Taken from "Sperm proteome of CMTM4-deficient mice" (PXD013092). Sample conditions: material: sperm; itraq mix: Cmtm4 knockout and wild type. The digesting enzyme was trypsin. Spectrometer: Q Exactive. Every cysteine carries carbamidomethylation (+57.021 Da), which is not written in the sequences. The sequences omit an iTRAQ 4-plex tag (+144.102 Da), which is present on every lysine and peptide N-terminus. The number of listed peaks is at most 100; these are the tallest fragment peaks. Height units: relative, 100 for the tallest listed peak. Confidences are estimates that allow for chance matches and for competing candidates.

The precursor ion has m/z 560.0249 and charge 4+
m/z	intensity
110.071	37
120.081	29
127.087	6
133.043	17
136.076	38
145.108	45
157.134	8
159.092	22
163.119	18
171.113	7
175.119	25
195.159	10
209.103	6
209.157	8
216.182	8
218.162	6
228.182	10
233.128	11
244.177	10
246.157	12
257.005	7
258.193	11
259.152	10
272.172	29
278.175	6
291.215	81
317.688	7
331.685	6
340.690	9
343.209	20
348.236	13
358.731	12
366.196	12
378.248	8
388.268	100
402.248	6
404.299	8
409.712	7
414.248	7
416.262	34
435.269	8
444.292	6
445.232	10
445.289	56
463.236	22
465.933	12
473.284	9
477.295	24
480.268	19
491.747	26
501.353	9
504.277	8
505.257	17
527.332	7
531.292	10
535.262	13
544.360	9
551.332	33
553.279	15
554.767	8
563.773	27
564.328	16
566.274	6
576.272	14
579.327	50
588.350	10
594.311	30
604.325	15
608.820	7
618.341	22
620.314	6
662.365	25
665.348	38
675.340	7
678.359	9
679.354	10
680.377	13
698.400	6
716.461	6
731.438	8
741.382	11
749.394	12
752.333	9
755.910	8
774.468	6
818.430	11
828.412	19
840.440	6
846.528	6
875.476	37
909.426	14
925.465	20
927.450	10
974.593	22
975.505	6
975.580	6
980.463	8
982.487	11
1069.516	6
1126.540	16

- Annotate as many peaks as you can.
  imm(H)	110.071
imm(C(cam))	133.043
imm(Y)	136.076
cleaved tag	145.108
internal IG	171.113
y1	175.119
internal HA	209.103
b1	258.193
y2	272.172
y3	343.209
a3	388.268
b3	416.262
y8(2+)	463.236
y4	480.268
y9(2+)	491.747
y10(2+)	535.262
a4	551.332
y11-H2O(2+)	554.767
y11(2+)	563.773
b4	579.327
y5	594.311
y12(2+)	620.314
b5-H2O	662.365
y6	665.348
b5	680.377
y7	828.412
b7-H2O	909.426
y8	925.465
b8-H2O	980.463
y9	982.487
y10	1069.516
y11	1126.540

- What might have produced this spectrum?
    LTGYTCSAIGSGPYANHAPR (confidence 0.99)

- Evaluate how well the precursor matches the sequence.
  The calculated m/z is 560.0277, so the error is -5.0 ppm.

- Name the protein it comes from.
  Tektin-5 (Tekt5, G5E8A8), residues 482 to 501.

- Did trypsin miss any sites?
  None present.

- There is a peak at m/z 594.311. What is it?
  m/z 594.311 = y5; the last 5 residues (NHAPR), charge 1+.